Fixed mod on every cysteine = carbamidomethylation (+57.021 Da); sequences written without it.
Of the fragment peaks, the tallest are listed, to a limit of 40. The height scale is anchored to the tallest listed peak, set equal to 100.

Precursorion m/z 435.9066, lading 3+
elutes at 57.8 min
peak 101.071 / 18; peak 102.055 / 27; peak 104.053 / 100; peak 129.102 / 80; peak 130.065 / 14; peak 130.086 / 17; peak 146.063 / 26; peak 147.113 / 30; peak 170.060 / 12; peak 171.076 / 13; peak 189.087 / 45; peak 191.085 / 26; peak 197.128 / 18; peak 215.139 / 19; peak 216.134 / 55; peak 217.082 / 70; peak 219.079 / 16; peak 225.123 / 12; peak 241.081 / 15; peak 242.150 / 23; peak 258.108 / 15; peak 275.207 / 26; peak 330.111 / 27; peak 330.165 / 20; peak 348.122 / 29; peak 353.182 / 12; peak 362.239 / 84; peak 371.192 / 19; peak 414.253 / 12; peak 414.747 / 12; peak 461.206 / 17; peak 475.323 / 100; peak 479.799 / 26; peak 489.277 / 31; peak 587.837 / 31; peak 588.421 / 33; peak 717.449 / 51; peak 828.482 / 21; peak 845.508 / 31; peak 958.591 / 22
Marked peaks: {"147.11": "y1 +K", "275.21": "y2 +K", "362.24": "y3 +S", "475.32": "y4 +I", "717.45": "y6 +EI", "845.51": "y7 +Q", "958.59": "y8 +L", "479.80": "y8++", "587.84": "y10++ +SE", "219.08": "b2 +MS", "348.12": "b3 +E", "461.21": "b4 +L", "129.10": "y1-H2O", "130.09": "y1-NH3", "828.48": "y7-NH3", "414.25": "y7-H2O++", "414.75": "y7-NH3++", "330.11": "b3-H2O", "191.09": "a2", "189.09": "internal SE-CO", "216.13": "internal SK", "217.08": "internal SE", "242.15": "internal LQ", "258.11": "internal QE", "330.17": "internal SEL", "353.18": "internal ELQ-H2O", "371.19": "internal ELQ", "101.07": "imm Q", "102.06": "imm E", "104.05": "imm M"}
First choice: MSELQEIISKK 99%
Mods: none
Formula: C56H100N14O19S
Calculated monoisotopic mass: 1304.7010 Da
Error: -2.3 ppm
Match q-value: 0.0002
Species: Segatella baroniae

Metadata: Species of origin: Segatella baroniae B14. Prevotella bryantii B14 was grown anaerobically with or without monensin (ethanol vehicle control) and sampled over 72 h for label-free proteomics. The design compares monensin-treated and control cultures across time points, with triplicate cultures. The proteins were cleaved with trypsin. Fragmentation by HCD; spectra measured on Q Exactive HF.